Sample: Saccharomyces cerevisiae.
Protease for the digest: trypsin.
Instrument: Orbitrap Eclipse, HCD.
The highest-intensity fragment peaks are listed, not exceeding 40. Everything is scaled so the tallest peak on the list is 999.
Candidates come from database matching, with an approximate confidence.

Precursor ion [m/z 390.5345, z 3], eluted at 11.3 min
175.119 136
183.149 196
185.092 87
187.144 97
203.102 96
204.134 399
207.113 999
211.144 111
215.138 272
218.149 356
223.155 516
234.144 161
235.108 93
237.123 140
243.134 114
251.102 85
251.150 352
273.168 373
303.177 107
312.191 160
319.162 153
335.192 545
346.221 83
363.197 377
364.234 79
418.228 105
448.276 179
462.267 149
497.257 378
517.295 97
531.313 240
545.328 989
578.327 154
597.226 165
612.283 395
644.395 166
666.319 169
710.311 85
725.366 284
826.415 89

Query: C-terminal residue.
It is arginine (R).

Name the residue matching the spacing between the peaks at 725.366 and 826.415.
The separation is 101.049, consistent with threonine (T) at residue mass 101.048.

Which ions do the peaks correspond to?
175.119 -> y1 +R, 303.177 -> y2 +Q, 497.257 -> y4 +GH, 612.283 -> y5 +D, 725.366 -> y6 +L, 826.415 -> y7 +T, 243.134 -> b2 +LE, 215.138 -> a2

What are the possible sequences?
LETTLDGHQR 99%
Likely co-fragmented peptide: HIIVDGK, 2+, precursor 391.23. Ions: 204.134 -> y2, 251.150 -> b2, 319.162 -> y3, 364.234 -> b3, 418.228 -> y4, 531.313 -> y5, 578.327 -> b5, 644.395 -> y6